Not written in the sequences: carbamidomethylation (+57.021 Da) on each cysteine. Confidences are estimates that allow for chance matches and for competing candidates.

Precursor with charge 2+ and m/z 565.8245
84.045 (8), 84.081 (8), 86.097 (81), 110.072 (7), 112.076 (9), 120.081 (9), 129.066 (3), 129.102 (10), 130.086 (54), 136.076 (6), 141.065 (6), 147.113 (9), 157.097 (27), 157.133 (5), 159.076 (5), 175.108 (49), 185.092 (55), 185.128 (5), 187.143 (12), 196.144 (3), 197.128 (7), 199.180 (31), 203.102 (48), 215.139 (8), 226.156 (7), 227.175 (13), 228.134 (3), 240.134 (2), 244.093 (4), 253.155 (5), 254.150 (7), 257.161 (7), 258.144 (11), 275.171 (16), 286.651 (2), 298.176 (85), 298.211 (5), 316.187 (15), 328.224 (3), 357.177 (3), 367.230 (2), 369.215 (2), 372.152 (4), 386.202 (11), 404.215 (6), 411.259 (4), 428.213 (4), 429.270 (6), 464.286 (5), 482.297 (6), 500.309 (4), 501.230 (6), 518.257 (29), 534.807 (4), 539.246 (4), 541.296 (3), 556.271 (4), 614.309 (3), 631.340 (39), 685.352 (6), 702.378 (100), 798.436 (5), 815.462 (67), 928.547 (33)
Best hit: TTLLALNEQK
Reliability: secure, 99%
Formula: C49H87N13O17
Calculated monoisotopic mass: 1129.6343 Da
Bonds covered: 8 of 9
Observed mass: 1129.634 Da
Stretches of unproven order: none
Peak annotations:
- 84.045: imm E-H2O
- 84.081: imm K-NH3
- 86.097: imm L/I
- 129.102: y1-H2O+
- 130.086: y1-NH3+
- 147.113: y1+
- 157.133: int LA-CO
- 175.108: a2+
- 185.092: b2-H2O+
- 185.128: int LA
- 187.143: int TL-CO
- 197.128: int TL-H2O
- 199.180: int LL-CO
- 203.102: b2+
- 215.139: int TL
- 227.175: int LL
- 228.134: int LN
- 244.093: int NE
- 257.161: y2-H2O+
- 258.144: y2-NH3+
- 275.171: y2+
- 298.176: b3-H2O+
- 298.211: int LLA
- 316.187: b3+
- 328.224: int TLL
- 357.177: int LNE
- 372.152: int NEQ
- 386.202: y3-H2O+
- 404.215: y3+
- 411.259: b4-H2O+
- 428.213: int ALNE
- 429.270: b4+
- 482.297: b5-H2O+
- 500.309: b5+
- 501.230: y4-NH3+
- 518.257: y4+
- 614.309: y5-NH3+
- 631.340: y5+
- 685.352: y6-NH3+
- 702.378: y6+
- 798.436: y7-NH3+
- 815.462: y7+
- 928.547: y8+

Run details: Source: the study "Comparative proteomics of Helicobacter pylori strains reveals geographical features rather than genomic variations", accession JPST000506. The sample: organism: Helicobacter pylori. The enzyme used for digestion was trypsin.